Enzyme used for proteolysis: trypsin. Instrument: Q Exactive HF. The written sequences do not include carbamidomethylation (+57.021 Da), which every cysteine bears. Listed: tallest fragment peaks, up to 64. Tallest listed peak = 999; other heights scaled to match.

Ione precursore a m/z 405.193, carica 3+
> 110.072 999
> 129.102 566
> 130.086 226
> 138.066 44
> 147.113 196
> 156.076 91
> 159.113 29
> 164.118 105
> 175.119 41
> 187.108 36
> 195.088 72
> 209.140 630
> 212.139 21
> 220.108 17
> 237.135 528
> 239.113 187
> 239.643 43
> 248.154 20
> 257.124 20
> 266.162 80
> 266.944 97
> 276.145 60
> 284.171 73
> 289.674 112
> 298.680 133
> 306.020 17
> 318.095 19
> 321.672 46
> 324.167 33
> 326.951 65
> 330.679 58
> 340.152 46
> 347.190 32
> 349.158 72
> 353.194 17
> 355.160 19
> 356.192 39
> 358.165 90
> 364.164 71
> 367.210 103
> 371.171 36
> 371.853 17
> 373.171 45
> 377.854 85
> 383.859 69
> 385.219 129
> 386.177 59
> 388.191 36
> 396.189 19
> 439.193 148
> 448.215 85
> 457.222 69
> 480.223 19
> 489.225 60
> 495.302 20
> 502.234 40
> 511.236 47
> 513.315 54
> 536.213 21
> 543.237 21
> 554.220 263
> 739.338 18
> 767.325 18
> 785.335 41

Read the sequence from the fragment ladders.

The precursor ion (m/z 405.193, charge 3+) has a neutral mass of 1212.557 Da.

From the C-terminus, the y series, with water plus one proton (19.018) as its origin:
y1 147.113: +128.095 = K
y2 284.171: +137.058 = H
y3 385.219: +101.048 = T
y4 513.315: +128.096 = K
Subtracting the last y ion from MH+: 700.25 = an unresolved gap

In the b series, reading runs from the N-terminus and begins at a proton (1.007):
b2 237.135: +236.128 = a gap that could be H + V
b3 324.167: +87.032 = S
b4 439.193: +115.026 = D
b5 554.220: +115.027 = D

Joining the ladders at b 554.220 and y 513.315: 147.04 = M(+15.99)

Together the steps give [236.128]SDDM(ox)KTHK, with each open stretch written as its mass.

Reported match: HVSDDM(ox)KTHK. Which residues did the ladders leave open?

HV accounts for the 236.128 gap (calc. 236.127).
The peptide's calculated mass is 1212.556 Da.

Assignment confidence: 0.99
Peak identities:
immonium H: 110.07
y1-H2O: 129.10
y1-NH3: 130.09
y1: 147.11
internal VS-CO: 159.11
internal VS: 187.11
a2: 209.14
b2: 237.14
internal TH: 239.11
y4-H2O^2: 248.15
y2-H2O: 266.16
y2: 284.17
y5-CH4SO^2: 298.68
internal SDD: 318.10
y5-H2O^2: 321.67
b3: 324.17
y5^2: 330.68
y6-CH4SO^2: 356.19
y3-H2O: 367.21
prec-CH4SO^3: 383.86
y3: 385.22
y6^2: 388.19
b4: 439.19
y8-CH4SO^2: 457.22
y8^2: 489.23
y4-H2O: 495.30
y4: 513.32
b5-H2O: 536.21
b5: 554.22